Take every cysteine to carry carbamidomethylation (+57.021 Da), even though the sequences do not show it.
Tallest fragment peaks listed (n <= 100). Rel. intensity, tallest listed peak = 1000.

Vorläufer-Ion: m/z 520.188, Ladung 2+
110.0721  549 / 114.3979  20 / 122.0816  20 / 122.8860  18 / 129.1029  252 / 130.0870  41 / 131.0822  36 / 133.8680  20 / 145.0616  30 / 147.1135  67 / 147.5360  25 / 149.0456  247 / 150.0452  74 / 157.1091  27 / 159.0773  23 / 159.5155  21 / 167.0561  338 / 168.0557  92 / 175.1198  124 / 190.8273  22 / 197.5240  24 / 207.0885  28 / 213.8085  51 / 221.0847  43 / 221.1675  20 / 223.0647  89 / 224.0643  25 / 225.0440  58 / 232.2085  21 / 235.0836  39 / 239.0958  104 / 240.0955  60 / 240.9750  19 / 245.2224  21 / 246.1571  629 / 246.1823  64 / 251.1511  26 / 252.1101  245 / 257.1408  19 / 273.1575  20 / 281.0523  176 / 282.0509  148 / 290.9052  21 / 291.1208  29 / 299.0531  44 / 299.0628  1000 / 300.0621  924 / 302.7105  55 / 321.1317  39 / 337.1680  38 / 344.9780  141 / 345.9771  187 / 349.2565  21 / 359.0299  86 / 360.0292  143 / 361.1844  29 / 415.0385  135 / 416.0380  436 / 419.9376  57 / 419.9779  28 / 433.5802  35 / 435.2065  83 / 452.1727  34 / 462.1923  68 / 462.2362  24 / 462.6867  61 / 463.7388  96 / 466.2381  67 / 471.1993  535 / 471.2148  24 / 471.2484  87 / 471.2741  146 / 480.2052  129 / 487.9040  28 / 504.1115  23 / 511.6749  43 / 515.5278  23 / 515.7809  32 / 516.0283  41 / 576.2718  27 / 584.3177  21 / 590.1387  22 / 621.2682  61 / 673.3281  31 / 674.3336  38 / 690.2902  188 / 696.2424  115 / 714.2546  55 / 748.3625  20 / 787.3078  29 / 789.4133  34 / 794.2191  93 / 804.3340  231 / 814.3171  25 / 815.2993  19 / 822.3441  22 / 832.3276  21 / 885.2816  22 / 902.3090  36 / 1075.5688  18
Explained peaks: 175.1198: y(1)+ +R, 246.1571: y(2)+ +A, 361.1844: y(3)+ +D, 621.2682: y(5)+ +ME, 902.3090: y(7)+ +NS(ph), 252.1101: b(2)+ +HN, 794.2191: b(6)+, 157.1091: y(1)-H2O+, 690.2902: y(6)-H3PO4+, 804.3340: y(7)-H3PO4+, 885.2816: y(7)-NH3+, 235.0836: b(2)-NH3+, 321.1317: b(3)-H3PO4+, 452.1727: b(4)-H3PO4+, 696.2424: b(6)-H3PO4+, 471.1993: parent-H3PO4++, 511.6749: parent-NH3++, 110.0721: H immonium
Ranked matches:
1. HNS(ph)MEDAR (firm)
Modified residues: phosphorylation on S3; Formula: C36H59N14O18PS; Bonds covered: 6 of 7; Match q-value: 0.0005; From protein: Intraflagellar transport protein 140 homolog (IFT140, Q96RY7); Taxon: Homo sapiens

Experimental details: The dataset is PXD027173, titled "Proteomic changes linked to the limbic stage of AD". This sample is of Homo sapiens origin. Conditions of this sample: material: brain tissue, perirhinal cortex; clinical group: Alzheimer's disease (Braak stage III-IV); extract: Fe(III)-IMAC phosphopeptide enrichment. Protease used: trypsin. Peptides were fragmented with HCD and the spectra were recorded on Q Exactive HF.